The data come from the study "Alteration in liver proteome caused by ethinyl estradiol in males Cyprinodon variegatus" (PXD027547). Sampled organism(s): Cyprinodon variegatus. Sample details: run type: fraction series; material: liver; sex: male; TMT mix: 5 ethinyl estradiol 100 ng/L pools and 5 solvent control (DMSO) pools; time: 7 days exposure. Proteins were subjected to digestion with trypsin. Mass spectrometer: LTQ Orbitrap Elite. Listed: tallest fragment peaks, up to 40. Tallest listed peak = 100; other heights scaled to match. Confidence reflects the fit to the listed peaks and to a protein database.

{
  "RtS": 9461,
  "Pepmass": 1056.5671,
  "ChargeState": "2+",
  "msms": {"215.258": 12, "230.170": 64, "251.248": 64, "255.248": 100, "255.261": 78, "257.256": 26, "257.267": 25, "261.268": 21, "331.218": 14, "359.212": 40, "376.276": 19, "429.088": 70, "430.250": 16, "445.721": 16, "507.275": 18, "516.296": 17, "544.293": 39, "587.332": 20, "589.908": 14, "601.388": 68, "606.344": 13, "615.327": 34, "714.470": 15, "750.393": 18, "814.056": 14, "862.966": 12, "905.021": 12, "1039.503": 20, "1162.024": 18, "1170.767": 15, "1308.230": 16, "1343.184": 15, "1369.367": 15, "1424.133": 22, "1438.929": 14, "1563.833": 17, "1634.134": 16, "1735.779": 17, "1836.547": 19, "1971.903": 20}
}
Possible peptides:
#1 (tmt)-EANAYNFIMDLPQK(tmt)	secure
Mods: a TMT 6/10/11-plex tag on the N-terminus and a TMT 6/10/11-plex tag on K14
Monoisotopic mass: 2111.1127 Da
Matched intensity: 34%
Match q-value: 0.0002
Order not fixed by the main ion series: Y5-F7, I8-D10, P12-Q13
What each peak is:
  601.388 y(3)
  230.170 cleaved tag
  359.212 b(1)
  544.293 b(3)
  615.327 b(4)
  1039.503 b(7)
  587.332 a(4)
  376.276 y(1)
  516.296 a(3)
  430.250 b(2)
  714.470 y(4)
  331.218 a(1)